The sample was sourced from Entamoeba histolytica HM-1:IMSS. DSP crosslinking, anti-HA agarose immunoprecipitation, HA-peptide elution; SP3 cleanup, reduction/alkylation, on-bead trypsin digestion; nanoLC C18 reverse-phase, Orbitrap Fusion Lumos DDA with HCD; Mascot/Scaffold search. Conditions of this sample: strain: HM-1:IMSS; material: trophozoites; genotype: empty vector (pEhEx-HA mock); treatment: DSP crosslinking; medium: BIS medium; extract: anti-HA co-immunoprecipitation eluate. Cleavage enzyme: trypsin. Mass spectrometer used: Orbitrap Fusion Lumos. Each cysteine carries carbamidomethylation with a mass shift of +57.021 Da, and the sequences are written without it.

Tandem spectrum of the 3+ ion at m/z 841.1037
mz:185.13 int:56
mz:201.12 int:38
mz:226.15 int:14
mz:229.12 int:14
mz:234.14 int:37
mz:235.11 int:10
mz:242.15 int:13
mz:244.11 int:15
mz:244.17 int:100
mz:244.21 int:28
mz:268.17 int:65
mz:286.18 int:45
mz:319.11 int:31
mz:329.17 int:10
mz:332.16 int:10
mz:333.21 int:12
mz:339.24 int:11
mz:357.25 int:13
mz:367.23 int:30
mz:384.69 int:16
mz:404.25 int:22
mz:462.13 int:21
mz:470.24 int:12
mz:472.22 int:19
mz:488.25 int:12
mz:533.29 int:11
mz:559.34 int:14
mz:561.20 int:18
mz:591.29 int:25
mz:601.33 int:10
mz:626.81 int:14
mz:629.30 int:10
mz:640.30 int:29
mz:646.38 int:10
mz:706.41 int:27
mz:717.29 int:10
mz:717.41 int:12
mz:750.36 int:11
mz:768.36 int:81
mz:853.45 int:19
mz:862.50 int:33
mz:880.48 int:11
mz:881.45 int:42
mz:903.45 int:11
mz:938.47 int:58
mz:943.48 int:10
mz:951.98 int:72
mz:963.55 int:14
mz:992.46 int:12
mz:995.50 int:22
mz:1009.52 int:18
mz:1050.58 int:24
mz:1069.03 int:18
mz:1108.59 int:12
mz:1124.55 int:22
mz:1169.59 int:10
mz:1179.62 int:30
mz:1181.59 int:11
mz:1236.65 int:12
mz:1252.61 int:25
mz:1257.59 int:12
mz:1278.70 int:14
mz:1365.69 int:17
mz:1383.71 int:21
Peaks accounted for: b2 = 185.13, y2 = 234.14, b3-H2O = 268.17, b3 = 286.18, int(FSP) = 332.16, y3 = 333.21, b4-H2O = 367.23, y4 = 404.25, y5 = 533.29, b6-H2O = 601.33, y6 = 646.38, y7 = 717.41, y8 = 880.48, y16++ = 903.45, b17++ = 938.47, y17-NH3++ = 943.48, y17++ = 951.98, y18++ = 995.50, y9 = 1009.52, y19++ = 1069.03, y10 = 1108.59, y11 = 1236.65, y12 = 1383.71
Rank 1: AITVFSPN(+0.98)GHLFQVEYALEAVSK
Estimated confidence: fairly confident, 90%
Mods: deamidation on N8; Theoretical neutral mass: 2520.2900 Da; Precursor error: -0.3 ppm; Explained intensity: 39%; Backbone bonds with an ion: 17 of 22; Observed mass: 2520.289 Da